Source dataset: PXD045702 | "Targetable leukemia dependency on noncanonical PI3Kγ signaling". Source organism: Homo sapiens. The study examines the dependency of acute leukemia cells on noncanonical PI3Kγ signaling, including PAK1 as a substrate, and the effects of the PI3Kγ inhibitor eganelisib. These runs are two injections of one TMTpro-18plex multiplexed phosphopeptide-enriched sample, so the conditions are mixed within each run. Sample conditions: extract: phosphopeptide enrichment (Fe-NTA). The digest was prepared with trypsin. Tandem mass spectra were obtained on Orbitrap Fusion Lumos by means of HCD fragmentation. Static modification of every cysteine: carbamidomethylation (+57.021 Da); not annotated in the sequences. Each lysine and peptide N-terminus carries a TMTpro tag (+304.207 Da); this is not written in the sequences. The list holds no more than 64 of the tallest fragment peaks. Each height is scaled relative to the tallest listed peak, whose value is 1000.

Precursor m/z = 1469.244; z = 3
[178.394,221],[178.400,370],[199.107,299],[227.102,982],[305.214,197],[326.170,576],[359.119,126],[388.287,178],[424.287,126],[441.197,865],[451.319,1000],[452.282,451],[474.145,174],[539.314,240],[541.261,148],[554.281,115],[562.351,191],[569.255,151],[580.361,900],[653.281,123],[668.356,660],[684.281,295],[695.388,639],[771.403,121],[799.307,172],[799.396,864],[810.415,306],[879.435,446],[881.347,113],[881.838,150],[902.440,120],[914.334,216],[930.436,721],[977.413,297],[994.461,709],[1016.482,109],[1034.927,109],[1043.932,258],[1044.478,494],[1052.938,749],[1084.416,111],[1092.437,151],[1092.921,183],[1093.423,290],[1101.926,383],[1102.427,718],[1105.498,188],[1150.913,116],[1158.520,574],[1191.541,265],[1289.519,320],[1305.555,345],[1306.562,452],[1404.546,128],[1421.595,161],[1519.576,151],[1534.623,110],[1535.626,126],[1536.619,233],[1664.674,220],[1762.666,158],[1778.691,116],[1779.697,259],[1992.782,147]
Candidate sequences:
1. FSEMMNNM[Oxidation]GGDEDVDLPEVDGADDDS[Phospho]QDS[Phospho]DDEK (high, 99%)
Modified residues: oxidation on M8, phosphorylation on S26 and phosphorylation on S29; Chemical formula: C158[13C]14H265N39[15N]4O81P2S3; Share of listed intensity explained: 76%; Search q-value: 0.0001; Protein match: Prostaglandin E synthase 3 (PTGES3, Q15185); Residues: 123-155; Stretches of unproven order: G9-D11, E12-D13, V14-D15, P17-Q27
Peak assignments:
int PE-CO	199.107
int PE	227.102
tag ion	305.214
int DLP	326.170
int GGDE	359.119
a(1)	424.287
int PEVD	441.197
y(1)	451.319
b(1)	452.282
b(2)	539.314
y(2)-H2O	562.351
int PEVDGA	569.255
y(2)	580.361
b(3)	668.356
y(3)	695.388
a(4)	771.403
b(4)	799.396
y(4)	810.415
y(5)-H3PO4	879.435
y(13)-H3PO4(2+)	881.838
a(5)	902.440
b(5)	930.436
y(5)	977.413
y(6)-H3PO4	994.461
a(6)	1016.482
b(6)	1044.478
y(6)	1092.437
y(17)-H3PO4(2+)	1101.926
y(17)-H3PO4(2+) 13C	1102.427
y(17)(2+)	1150.913
b(7)	1158.520
y(8)-H3PO4	1289.519
b(8)	1305.555
b(8) 13C	1306.562
y(9)-H3PO4	1404.546
y(10)-H3PO4	1519.576
b(11)	1534.623
b(11) 13C	1535.626
b(11) 13C2	1536.619
y(13)-H3PO4	1762.666
b(13)	1778.691
b(15)	1992.782